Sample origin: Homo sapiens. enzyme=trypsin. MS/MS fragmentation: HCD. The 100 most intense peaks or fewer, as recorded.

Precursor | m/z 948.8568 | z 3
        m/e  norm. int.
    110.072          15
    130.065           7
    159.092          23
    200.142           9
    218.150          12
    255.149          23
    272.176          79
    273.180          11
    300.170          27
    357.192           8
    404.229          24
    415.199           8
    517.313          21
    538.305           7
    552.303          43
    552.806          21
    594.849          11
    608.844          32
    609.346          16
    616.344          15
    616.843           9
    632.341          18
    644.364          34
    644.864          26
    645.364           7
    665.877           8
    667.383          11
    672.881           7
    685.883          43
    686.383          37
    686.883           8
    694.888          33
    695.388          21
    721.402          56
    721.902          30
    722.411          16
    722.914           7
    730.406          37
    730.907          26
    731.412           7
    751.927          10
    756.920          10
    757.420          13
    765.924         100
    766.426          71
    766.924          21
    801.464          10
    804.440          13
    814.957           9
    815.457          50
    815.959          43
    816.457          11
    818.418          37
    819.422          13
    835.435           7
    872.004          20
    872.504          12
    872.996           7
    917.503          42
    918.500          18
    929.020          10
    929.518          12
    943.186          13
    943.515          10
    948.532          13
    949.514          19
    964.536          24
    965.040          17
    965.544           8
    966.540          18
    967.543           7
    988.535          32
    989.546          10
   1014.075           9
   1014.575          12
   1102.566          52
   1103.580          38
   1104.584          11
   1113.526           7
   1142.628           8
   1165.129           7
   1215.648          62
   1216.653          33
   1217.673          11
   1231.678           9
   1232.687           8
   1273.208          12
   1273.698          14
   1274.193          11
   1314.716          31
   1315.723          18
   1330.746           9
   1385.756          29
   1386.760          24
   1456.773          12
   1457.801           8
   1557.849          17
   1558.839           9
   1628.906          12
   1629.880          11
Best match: WIGPEKGVVHLATAAVLNAVWDLWAK - 99%
Mods: none; Formula: C136H206N34O33; Mass error: -0.0 ppm; Explained intensity: 77%; Source protein: Mitochondrial enolase superfamily member 1 (ENOSF1, Q7L5Y1); Species: Homo sapiens; Order taken from the database: W1-I2, P4-V9, A25-K26
Peak identities: immonium H (110.072) | immonium W (159.092) | y2 (218.150) | a2 (272.176) | a2 isotope (273.180) | b2 (300.170) | b3 (357.192) | y3 (404.229) | int WDL (415.199) | y4 (517.313) | b10^2 (552.303) | b10^2 isotope (552.806) | b11^2 (608.844) | b11^2 isotope (609.346) | y5 (632.341) | b12^2 (644.364) | b12^2 isotope (644.864) | b12^2 2nd isotope (645.364) | b13-H2O^2 (685.883) | b13-H2O^2 isotope (686.383) | b13-H2O^2 2nd isotope (686.883) | b13^2 (694.888) | b13^2 isotope (695.388) | b14-H2O^2 (721.402) | b14-H2O^2 isotope (721.902) | b14^2 (730.406) | b14^2 isotope (730.907) | b14^2 2nd isotope (731.412) | b15-H2O^2 (756.920) | b15-NH3^2 (757.420) | b15^2 (765.924) | b15^2 isotope (766.426) | b15^2 2nd isotope (766.924) | b16^2 (815.457) | b16^2 isotope (815.959) | b16^2 2nd isotope (816.457) | y6 (818.418) | y6 isotope (819.422) | b17^2 (872.004) | b17^2 isotope (872.504) | b18^2 (929.020) | b18^2 isotope (929.518) | p-NH3^3 (943.186) | p-NH3^3 isotope (943.515) | b19^2 (964.536) | b19^2 isotope (965.040) | b19^2 2nd isotope (965.544) | b9 (966.540) | b9 isotope (967.543) | y8 (988.535) | y8 isotope (989.546) | b20^2 (1014.075) | b20^2 isotope (1014.575) | y9 (1102.566) | y10 (1215.648) | y10 isotope (1216.653) | y24^2 (1273.208) | y11 (1314.716) | y11 isotope (1315.723) | y12 (1385.756) | y12 isotope (1386.760) | y14 (1557.849)